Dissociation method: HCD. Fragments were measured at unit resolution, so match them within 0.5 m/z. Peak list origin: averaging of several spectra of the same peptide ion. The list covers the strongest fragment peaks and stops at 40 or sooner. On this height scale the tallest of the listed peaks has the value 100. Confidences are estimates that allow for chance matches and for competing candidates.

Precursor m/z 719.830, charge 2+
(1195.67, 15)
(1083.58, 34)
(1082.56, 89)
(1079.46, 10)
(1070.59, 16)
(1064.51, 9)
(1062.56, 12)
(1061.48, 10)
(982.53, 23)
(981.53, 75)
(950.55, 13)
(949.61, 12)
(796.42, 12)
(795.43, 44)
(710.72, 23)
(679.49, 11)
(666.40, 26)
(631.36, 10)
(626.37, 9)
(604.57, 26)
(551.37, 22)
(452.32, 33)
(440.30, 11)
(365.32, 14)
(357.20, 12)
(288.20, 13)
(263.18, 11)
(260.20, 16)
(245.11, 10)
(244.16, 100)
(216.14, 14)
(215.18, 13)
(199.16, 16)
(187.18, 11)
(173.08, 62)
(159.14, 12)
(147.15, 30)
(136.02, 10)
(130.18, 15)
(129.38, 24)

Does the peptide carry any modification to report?
No modifications to list.

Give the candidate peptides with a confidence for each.
#1 DGALTWEDVSSMK (0.99)

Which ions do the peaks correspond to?
y1 = 147.15, y3 = 365.32, y4 = 452.32, y5 = 551.37, y6 = 666.40, y7 = 795.43, y8 = 981.53, y9 = 1082.56, y10 = 1195.67, b2 = 173.08, b3 = 244.16, b4 = 357.20, y2-H2O = 260.20, y9-H2O = 1064.51, b5-H2O = 440.30, b6-H2O = 626.37, a3 = 216.14, prec-H2O++ = 710.72, Imm-W = 159.14, y7 isotope = 796.42, y8 isotope = 982.53, y9 isotope = 1083.58

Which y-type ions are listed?
y1, y3, y4, y5, y6, y7, y8, y9 and y10.

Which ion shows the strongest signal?
m/z 244.16 is labelled b3, which refers to the first 3 residues (DGA), charge 1+.